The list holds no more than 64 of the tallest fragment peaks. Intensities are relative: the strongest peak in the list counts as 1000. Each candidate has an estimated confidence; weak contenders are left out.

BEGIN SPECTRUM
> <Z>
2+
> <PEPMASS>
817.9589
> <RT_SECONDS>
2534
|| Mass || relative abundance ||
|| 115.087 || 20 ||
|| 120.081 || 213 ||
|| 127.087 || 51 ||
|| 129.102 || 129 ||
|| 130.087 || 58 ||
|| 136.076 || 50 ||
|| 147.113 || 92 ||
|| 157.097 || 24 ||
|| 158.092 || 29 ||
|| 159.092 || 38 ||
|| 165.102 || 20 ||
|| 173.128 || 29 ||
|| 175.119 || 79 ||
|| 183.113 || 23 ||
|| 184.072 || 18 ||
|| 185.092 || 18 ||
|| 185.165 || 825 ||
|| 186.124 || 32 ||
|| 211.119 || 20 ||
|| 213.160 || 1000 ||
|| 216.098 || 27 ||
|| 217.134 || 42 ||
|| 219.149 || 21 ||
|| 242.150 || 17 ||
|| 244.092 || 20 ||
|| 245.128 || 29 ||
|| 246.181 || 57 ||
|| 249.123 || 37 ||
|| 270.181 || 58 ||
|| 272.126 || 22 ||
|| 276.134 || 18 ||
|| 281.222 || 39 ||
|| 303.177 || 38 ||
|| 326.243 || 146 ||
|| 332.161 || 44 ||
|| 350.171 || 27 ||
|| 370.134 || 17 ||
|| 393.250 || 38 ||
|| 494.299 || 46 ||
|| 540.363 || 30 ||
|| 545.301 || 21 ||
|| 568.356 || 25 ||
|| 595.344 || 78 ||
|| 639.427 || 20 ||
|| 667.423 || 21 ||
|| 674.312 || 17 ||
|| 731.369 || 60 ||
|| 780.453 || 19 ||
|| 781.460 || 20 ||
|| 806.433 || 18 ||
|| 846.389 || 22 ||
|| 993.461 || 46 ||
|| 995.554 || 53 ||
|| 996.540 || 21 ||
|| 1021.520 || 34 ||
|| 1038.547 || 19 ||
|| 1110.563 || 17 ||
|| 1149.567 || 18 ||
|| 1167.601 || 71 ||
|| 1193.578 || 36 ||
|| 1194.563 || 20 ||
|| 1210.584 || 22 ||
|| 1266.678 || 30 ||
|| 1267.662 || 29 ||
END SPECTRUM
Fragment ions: no assignments
Putative peptide: unassigned
Neutral mass: 1633.903 Da

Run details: Proteolysis: trypsin. Peptide fragmentation: HCD.